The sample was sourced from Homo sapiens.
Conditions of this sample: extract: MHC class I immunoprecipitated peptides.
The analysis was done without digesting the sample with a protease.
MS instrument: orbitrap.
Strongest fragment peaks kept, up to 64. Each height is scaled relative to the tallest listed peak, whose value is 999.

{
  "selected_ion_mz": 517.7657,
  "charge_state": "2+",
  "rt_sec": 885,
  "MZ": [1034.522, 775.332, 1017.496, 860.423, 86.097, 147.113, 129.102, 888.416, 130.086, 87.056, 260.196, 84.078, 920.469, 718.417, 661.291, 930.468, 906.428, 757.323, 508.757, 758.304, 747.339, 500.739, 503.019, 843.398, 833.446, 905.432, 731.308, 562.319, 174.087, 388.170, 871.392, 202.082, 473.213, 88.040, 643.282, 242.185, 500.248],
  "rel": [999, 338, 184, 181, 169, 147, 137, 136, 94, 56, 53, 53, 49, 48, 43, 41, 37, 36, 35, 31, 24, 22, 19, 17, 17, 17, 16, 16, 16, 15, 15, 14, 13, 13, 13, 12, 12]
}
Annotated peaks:
mz,ion
147.113,y(1) +K
260.196,y(2) +L
562.319,y(5) +STN
718.417,y(6) +R
833.446,y(7) +D
202.082,b(2) +NS
473.213,b(4) +DR
661.291,b(6) +ST
775.332,b(7) +N
388.170,b(7)^2
888.416,b(8) +L
129.102,y(1)-H2O
130.086,y(1)-NH3
242.185,y(2)-H2O
643.282,b(6)-H2O
757.323,b(7)-H2O
758.304,b(7)-NH3
871.392,b(8)-NH3
87.056,a(1)
174.087,a(2)
747.339,a(7)
860.423,a(8)
508.757,parent-H2O^2
1034.522,parent
86.097,immonium L/I
88.040,immonium D
Best hit: NSDRSTNLK
Est. probability: 99%
Mods: none; Share of listed intensity explained: 85%; Bond coverage: 6 of 8; Source protein: Scaffold attachment factor B1 (SAFB, Q15424); Protein positions: 506-514; Species: Homo sapiens; Neutral mass: 1033.517 Da; Order taken from the database: N1-S2, S5-T6